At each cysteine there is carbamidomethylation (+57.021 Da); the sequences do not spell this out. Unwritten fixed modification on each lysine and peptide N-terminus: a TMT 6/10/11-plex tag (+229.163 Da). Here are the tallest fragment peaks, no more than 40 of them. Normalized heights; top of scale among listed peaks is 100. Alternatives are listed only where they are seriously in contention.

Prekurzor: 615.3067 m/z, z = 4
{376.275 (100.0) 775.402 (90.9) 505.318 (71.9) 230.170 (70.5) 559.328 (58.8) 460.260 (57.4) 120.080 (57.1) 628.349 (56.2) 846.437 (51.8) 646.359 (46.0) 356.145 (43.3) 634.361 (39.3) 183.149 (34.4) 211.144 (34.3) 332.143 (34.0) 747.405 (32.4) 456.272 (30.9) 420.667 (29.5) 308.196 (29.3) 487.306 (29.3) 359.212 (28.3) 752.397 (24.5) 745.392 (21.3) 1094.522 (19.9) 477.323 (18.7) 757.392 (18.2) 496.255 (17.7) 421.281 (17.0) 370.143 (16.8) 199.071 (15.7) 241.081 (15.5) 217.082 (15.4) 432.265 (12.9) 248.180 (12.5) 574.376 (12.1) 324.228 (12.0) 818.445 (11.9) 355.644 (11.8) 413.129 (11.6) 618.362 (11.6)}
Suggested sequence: ETVSEAPPLLFS[Phospho]DEEEK
Est. probability: 99%
Mods: phosphorylation on S12; Calculated mass: 2457.1970 Da; Mass error: +0.3 ppm; Share of listed intensity explained: 79%; Backbone bonds with an ion: 9 of 16; Order taken from the database: P7-E14
What each peak is: 376.275 (y1) | 505.318 (y2) | 634.361 (y3) | 359.212 (b1) | 460.260 (b2) | 559.328 (b3) | 646.359 (b4) | 775.402 (b5) | 846.437 (b6) | 487.306 (y2-H2O) | 745.392 (y4-H2O) | 1094.522 (y7-H3PO4) | 628.349 (b4-H2O) | 757.392 (b5-H2O) | 432.265 (a2) | 618.362 (a4) | 747.405 (a5) | 818.445 (a6) | 183.149 (internal PL-CO) | 199.071 (internal SE-H2O) | 211.144 (internal PL) | 217.082 (internal SE) | 308.196 (internal PPL) | 324.228 (internal PLL) | 421.281 (internal PPLL) | 120.080 (Imm-F) | 230.170 (tag ion)

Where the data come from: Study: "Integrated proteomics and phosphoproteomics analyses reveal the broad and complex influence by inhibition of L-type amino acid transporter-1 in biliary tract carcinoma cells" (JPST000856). Material from Homo sapiens was analysed. The sample: strain: HuCCT1; material: biliary tract cancer cells; extract: IMAC phosphopeptide enrichment. enzyme=trypsin. Mass spectrometer used: Q Exactive.